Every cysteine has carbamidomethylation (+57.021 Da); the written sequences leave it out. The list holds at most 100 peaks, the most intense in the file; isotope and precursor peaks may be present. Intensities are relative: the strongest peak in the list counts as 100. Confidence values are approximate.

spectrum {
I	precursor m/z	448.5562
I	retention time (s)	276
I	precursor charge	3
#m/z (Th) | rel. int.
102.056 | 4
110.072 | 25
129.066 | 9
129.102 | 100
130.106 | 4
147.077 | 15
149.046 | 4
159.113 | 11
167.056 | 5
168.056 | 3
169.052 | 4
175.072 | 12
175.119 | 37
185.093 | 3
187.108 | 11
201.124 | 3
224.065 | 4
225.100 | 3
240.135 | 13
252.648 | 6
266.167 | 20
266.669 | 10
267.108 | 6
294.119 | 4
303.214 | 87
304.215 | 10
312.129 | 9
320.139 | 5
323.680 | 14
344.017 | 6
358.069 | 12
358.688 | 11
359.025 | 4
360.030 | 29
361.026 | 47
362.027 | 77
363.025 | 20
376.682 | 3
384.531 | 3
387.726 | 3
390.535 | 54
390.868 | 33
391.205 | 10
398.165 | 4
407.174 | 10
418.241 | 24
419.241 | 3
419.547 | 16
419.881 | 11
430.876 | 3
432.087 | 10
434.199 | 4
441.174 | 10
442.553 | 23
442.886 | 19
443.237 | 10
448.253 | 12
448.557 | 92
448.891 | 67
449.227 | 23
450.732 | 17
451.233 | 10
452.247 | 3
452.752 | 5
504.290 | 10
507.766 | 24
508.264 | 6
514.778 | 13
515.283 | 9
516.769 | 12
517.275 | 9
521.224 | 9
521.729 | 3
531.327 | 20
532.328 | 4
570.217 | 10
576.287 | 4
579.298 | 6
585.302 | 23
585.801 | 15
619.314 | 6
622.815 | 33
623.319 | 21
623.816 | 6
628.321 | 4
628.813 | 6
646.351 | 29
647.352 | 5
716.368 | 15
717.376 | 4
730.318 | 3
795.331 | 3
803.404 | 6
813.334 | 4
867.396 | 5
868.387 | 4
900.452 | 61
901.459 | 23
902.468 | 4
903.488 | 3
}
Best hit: SSHEEKDLDKR
Assignment confidence: 0.99
Mods: none; Calculated mass: 1342.6477 Da; Bond coverage: 10 of 10; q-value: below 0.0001; Measured neutral mass: 1342.647 Da
Ions assigned: 102.056 immonium E, 110.072 immonium H, 147.077 a2, 175.072 b2, 175.119 y1, 225.100 int SH, 266.167 y4(2+), 266.669 y4(2+)+i, 267.108 int HE, 294.119 b3-H2O, 303.214 y2, 304.215 y2+i, 312.129 b3, 323.680 y5(2+), 387.726 y6(2+), 390.535 y9(3+), 390.868 y9(3+)+i, 391.205 y9(3+)+2i, 398.165 b7-H2O(2+), 407.174 b7(2+), 418.241 y3, 419.241 y3+i, 419.547 y10(3+), 419.881 y10(3+)+i, 441.174 b4, 442.553 prec-H2O(3+), 442.886 prec-H2O(3+)+i, 443.237 y7-H2O(2+), 448.557 prec(3+), 448.891 prec(3+)+i, 449.227 prec(3+)+2i, 452.247 y7(2+), 507.766 y8-H2O(2+), 508.264 y8-H2O(2+)+i, 516.769 y8(2+), 517.275 y8(2+)+i, 521.224 b9(2+), 521.729 b9(2+)+i, 531.327 y4, 532.328 y4+i, 570.217 b5, 576.287 y9-H2O(2+), 585.302 y9(2+), 585.801 y9(2+)+i, 628.813 y10(2+), 646.351 y5, 647.352 y5+i, 795.331 b7-H2O, 813.334 b7, 903.488 y7
Probable second peptide in the scan: VSEKPSPDSNKR [z=3] - 187.108 b2, 504.290 y4, 619.314 y5, 716.368 y6, 803.404 y7, 900.452 y8

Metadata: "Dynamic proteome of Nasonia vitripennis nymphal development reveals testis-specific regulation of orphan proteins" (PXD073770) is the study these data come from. The sample originates from Nasonia vitripennis. Cleavage enzyme: trypsin. Spectrometer: Q Exactive HF.